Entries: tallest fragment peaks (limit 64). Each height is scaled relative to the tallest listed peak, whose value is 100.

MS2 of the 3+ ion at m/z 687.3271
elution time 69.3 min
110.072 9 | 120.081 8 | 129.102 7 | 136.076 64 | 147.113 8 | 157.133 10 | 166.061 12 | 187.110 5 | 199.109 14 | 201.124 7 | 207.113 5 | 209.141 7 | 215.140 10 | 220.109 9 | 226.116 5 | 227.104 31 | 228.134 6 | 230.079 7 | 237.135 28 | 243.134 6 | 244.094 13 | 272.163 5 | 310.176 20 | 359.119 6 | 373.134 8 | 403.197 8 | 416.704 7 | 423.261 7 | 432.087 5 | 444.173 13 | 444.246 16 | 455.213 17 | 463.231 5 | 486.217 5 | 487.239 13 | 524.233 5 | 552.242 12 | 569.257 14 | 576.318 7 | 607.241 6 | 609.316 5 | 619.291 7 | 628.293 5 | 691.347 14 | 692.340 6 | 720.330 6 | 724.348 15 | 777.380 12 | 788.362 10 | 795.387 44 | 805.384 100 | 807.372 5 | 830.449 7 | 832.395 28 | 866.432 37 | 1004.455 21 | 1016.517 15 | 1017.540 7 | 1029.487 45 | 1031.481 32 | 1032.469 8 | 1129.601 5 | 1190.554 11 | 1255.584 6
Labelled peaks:
H immonium: 110.072
y1-H2O: 129.102
Y immonium: 136.076
y1: 147.113
int PE-CO: 199.109
a2: 209.141
int EI-CO: 215.140
int PE: 227.104
int DN: 230.079
b2: 237.135
int EI: 243.134
y2: 310.176
int AADD: 373.134
b7(2+): 403.197
y3: 423.261
int PEID: 455.213
b4: 463.231
int PEIDN: 569.257
b5: 576.318
y11-H2O(2+): 619.291
y11(2+): 628.293
b6: 691.347
y6: 724.348
y7-H2O: 777.380
b7-NH3: 788.362
y7: 795.387
b7: 805.384
y8: 866.432
y9: 1029.487
b9: 1031.481
y11: 1255.584
Match: VHPEIDNPEYAADDAIYK (0.99)
PTMs: none; Formula: C92H134N22O32; Theoretical neutral mass: 2058.9535 Da; Matched intensity: 67%; Cleavages seen: 12 of 17; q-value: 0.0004; Source protein: Calreticulin (calr3a, Q6PE26); Residues: 290-307; Organism: Danio rerio; Neutral mass: 2058.959 Da

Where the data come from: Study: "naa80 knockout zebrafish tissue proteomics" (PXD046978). The material is from Danio rerio. Protease used: trypsin. Instrument = Orbitrap Exploris 480; fragmentation = HCD.